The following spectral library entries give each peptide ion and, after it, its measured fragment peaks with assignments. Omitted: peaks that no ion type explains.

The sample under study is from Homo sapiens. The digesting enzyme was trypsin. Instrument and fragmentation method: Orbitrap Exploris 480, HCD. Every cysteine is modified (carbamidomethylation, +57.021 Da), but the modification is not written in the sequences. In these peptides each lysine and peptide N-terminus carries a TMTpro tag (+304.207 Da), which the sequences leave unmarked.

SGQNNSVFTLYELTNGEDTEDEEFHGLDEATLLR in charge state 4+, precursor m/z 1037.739
987.548 <100> (y9)
991.513 <72> (b7)
892.445 <67> (b6)
1124.606 <60> (y10)
120.081 <55> (immonium F)
874.434 <51> (b6-H2O)
702.415 <48> (y6)
577.327 <39> (b3)
1271.676 <36> (y11)
691.371 <33> (b4)
136.076 <30> (immonium Y)
805.412 <30> (b5)
175.119 <29> (y1)
1196.532 <29> (y21++ isotope)
293.113 <27> (YE internal)
817.441 <25> (y7)
1138.585 <24> (b8)
1088.990 <24> (y19++ isotope)
573.372 <22> (y5)
1221.620 <21> (b9-H2O)
110.071 <16> (immonium H)
1239.631 <16> (b9)
215.139 <16> (TL internal)
392.247 <15> (b1)
1196.035 <15> (y21++)
1088.489 <14> (y19++)
930.527 <14> (y8)
Reliability: good

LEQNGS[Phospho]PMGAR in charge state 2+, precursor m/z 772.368
723.378 <100> (precursor-H3PO4++)
531.271 <66> (y5)
915.485 <26> (b6-H3PO4)
175.119 <24> (y1)
418.298 <14> (b1)
1028.456 <12> (y10-H3PO4)
547.338 <11> (b2)
305.214 <9> (intact tag)
675.399 <8> (b3)
789.443 <7> (b4)
657.314 <6> (y7-H3PO4)
390.304 <6> (a1)
303.178 <6> (y3)
514.244 <6> (y5-NH3)
Reliability: firm

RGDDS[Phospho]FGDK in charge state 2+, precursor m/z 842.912
793.924 <100> (precursor-H3PO4++)
748.391 <39> (b4)
1136.529 <31> (b8-H3PO4)
633.363 <21> (b3)
451.320 <19> (y1)
817.412 <12> (b5-H3PO4)
305.214 <10> (intact tag)
839.458 <9> (y5-H3PO4)
461.315 <9> (b1)
770.436 <6> (y4)
954.487 <6> (y6-H3PO4)
731.362 <4> (b4-NH3)
623.369 <4> (y3)
Reliability: firm